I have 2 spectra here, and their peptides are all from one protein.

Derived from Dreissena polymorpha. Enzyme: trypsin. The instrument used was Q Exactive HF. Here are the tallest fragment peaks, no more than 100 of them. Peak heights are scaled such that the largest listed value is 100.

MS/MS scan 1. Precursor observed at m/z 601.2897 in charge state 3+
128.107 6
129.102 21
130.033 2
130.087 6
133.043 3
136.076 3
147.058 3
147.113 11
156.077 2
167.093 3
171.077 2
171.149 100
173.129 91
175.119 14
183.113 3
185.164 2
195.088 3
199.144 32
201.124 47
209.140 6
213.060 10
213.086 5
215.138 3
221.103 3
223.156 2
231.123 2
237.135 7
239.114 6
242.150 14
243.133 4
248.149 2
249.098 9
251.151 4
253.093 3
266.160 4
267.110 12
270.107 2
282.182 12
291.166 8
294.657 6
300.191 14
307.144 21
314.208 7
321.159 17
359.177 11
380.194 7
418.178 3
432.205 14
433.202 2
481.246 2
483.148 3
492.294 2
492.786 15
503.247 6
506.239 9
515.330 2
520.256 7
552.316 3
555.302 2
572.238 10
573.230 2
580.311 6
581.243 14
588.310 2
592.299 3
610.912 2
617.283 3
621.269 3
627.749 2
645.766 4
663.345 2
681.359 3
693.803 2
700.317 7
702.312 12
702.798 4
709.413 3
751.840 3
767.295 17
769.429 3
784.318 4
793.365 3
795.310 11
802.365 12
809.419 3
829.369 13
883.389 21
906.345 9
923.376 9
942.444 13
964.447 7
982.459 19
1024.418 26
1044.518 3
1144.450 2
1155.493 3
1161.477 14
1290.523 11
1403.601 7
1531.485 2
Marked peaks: 147.113 y1 +K; 307.144 y2 +C[+57.0215]; 506.239 y4 +AQ; 621.269 y5 +D; 795.310 y6 +C[+71.0371]; 923.376 y7 +Q; 1024.418 y8 +T; 1161.477 y9 +H; 581.243 y9++; 1290.523 y10 +E; 645.766 y10++; 1403.601 y11 +I; 702.312 y11++; 751.840 y12++ +V; 802.365 y13++ +T; 199.144 b2 +VV; 300.191 b3 +T; 129.102 y1-H2O; 130.087 y1-NH3; 418.178 y3-NH3; 906.345 y7-NH3; 1144.450 y9-NH3; 572.238 y9-H2O++; 793.365 y13-H2O++; 282.182 b3-H2O; 171.149 a2; 314.208 TVI internal; 380.194 IEH internal; 133.043 C(cam) immonium
Best candidate: VVTVIEHTQC[+71.0371]DAQC[+57.0215]K, probability 90%

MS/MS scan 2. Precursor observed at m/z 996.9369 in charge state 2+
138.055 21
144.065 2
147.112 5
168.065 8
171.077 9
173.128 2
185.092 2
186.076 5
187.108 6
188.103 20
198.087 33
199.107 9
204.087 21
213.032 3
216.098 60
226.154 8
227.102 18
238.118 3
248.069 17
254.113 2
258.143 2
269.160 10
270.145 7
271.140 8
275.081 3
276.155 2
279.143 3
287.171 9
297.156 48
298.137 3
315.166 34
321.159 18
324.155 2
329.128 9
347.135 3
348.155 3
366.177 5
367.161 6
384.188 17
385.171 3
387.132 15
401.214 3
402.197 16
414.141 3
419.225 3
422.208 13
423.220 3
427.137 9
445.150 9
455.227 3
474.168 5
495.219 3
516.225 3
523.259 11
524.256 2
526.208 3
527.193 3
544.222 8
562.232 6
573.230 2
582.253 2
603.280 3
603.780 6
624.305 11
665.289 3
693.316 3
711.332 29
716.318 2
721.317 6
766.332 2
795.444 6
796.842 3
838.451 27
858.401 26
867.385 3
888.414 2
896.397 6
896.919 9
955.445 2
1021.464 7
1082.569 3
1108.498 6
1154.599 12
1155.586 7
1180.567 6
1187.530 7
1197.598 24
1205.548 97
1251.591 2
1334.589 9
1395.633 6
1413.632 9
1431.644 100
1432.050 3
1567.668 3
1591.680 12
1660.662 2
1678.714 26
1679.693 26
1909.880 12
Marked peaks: 147.112 y1 +K; 321.159 y2 +C[+71.0371]; 422.208 y3 +T; 523.259 y4 +T; 624.305 y5 +T; 711.332 y6 +S; 858.401 y7 +F; 1021.464 y8 +Y; 1108.498 y9 +S; 1205.548 y10 +P; 603.280 y10++; 1334.589 y11 +E; 1431.644 y12 +P; 716.318 y12++; 1591.680 y13 +C[+57.0215]; 1678.714 y14 +S; 216.098 b2 +NT; 315.166 b3 +V; 402.197 b4 +S; 562.232 b5 +C[+57.0215]; 693.316 y6-H2O; 1187.530 y10-H2O; 1413.632 y12-H2O; 198.087 b2-H2O; 297.156 b3-H2O; 298.137 b3-NH3; 384.188 b4-H2O; 385.171 b4-NH3; 544.222 b5-H2O; 188.103 a2; 287.171 a3; 185.092 PS internal; 187.108 VS internal; 199.107 PE-CO internal; 227.102 PE internal; 248.069 SC[+57.0215] internal; 324.155 PEP internal; 329.128 VSC[+57.0215]-H2O internal; 347.135 VSC[+57.0215] internal; 348.155 PSY internal; 387.132 C[+57.0215]PE internal; 474.168 SC[+57.0215]PE internal; 582.253 PSYFS internal; 721.317 PEPSYF internal
Best candidate: NTVSC[+57.0215]PEPSYFSTTTC[+71.0371]K, probability 90%

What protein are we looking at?
Platelet-derived growth factor (PDGF) family profile domain-containing protein (DPMN_116218, A0A9D4QTC7).

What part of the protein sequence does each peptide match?
VVTVIEHTQCDAQCK (153-167), NTVSCPEPSYFSTTTCK (218-234).

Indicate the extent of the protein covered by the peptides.
Out of 363 residues, 32; that is 9%.